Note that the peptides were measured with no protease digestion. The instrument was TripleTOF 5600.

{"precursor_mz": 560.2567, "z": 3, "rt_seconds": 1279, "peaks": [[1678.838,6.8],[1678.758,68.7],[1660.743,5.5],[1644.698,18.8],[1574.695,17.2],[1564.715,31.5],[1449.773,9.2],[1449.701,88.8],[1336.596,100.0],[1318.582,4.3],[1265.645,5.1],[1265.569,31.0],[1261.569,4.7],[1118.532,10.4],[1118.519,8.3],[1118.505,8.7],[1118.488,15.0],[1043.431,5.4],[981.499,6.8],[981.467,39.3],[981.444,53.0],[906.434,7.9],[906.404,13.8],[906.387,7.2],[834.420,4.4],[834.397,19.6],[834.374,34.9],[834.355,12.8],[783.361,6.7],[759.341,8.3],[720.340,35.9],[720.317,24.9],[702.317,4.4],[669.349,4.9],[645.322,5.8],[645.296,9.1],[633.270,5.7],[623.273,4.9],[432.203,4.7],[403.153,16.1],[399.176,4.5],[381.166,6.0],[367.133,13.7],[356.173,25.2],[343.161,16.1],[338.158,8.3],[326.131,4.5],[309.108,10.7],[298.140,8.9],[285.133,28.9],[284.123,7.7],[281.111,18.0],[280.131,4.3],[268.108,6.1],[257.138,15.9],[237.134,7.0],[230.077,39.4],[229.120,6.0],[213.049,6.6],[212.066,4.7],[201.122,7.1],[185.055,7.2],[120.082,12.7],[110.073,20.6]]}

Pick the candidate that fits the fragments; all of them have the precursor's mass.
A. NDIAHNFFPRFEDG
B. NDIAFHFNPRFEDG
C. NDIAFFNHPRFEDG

Option B. b and y ion matches: 8 for A, 11 for B and 9 for C.

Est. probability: 0.99
Fragment ions: 623.273 is y5, 720.340 is y6, 834.374 is y7, 981.444 is y8, 1118.505 is y9, 1265.569 is y10, 1336.596 is y11, 1449.701 is y12, 1564.715 is y13, 230.077 is b2, 343.161 is b3, 702.317 is y6-H2O, 1318.582 is y11-H2O, 212.066 is b2-H2O, 213.049 is b2-NH3, 326.131 is b3-NH3, 1678.758 is precursor, 201.122 is int DI-CO, 229.120 is int DI, 257.138 is int FH-CO, 285.133 is int FH, 356.173 is int AFH, 399.176 is int HFN, 432.203 is int FHF, 645.296 is int PRFED, 110.073 is immonium H, 120.082 is immonium F